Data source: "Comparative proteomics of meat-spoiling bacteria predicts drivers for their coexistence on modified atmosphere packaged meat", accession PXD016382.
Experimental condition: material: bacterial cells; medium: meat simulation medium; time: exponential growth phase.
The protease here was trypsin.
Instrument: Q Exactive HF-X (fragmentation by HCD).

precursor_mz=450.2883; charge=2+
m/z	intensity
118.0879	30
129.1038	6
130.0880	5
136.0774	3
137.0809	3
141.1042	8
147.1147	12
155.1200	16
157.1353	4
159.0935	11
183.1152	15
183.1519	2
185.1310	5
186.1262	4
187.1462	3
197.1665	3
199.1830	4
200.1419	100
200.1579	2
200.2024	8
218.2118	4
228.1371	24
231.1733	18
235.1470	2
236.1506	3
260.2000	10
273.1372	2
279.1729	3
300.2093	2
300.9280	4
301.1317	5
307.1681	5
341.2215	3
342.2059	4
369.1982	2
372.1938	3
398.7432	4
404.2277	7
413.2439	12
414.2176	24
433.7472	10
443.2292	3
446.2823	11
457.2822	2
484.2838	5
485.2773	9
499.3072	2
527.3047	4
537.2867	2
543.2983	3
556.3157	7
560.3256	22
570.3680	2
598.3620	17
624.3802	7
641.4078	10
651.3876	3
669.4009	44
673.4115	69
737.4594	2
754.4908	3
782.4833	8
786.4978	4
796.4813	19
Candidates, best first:
  K[Carbamidomethyl]ADLLALV | 40%
  KAD[Carbamidomethyl]LLALV | 30%
  [Carbamidomethyl]-KADLLALV | 20%
Peak annotations (top candidate):
mz,ion
118.0879,y(1)
231.1733,y(2)
342.2059,int. DLL
372.1938,b(3)
413.2439,int. ADLL
457.2822,a(4)
485.2773,b(4)
570.3680,a(5)
598.3620,b(5)
641.4078,a(6)
651.3876,b(6)-18
669.4009,b(6)
754.4908,a(7)
782.4833,b(7)